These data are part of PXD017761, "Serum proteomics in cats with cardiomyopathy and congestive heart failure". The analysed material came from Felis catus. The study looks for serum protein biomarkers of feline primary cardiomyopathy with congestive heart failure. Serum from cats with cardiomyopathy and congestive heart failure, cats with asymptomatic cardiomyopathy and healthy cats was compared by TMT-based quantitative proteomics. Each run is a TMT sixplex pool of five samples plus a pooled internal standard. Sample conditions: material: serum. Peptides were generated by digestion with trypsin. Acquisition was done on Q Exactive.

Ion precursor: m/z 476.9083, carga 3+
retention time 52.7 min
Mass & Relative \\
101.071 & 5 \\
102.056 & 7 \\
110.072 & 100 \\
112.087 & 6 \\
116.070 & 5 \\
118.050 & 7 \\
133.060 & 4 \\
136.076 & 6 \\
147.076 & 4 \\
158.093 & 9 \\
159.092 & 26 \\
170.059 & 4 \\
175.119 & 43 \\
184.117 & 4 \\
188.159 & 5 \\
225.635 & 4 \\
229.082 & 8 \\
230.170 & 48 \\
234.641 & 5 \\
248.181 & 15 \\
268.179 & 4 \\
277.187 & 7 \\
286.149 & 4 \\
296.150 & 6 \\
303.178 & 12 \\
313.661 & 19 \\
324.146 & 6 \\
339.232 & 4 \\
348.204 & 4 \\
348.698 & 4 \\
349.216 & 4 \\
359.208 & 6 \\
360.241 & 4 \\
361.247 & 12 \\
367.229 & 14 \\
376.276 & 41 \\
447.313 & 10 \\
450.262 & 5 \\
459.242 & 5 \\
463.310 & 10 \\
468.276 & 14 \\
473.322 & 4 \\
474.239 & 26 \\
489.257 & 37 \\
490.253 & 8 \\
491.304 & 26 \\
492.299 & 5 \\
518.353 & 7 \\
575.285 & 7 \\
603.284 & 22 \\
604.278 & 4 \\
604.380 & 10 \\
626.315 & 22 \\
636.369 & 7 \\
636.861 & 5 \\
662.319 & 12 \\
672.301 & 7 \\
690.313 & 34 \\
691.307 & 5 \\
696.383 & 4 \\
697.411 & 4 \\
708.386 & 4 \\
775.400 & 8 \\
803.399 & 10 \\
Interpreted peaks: 175.12 (y1) | 303.18 (y2) | 489.26 (y3) | 626.32 (y4) | 313.66 (y4^2) | 359.21 (b1) | 474.24 (b2) | 603.28 (b3) | 690.31 (b4) | 803.40 (b5) | 158.09 (y1-17) | 286.15 (y2-17) | 672.30 (b4-18) | 575.29 (a3) | 662.32 (a4) | 775.40 (a5) | 296.15 (int. HW-28) | 324.15 (int. HW) | 101.07 (imm. Q) | 102.06 (imm. E) | 110.07 (imm. H) | 112.09 (imm. R-17) | 159.09 (imm. W) | 230.17 (cleaved tag)
Sequence: (tmt)-EDESIHWQR [confident]
Formula: C59[13C]4H94N17[15N]O20
Monoisotopic mass: 1427.6996 Da
Precursor error: +2.4 ppm
Explained intensity: 61%
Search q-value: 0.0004
Protein's organism: Felis catus
Measured neutral mass: 1427.703 Da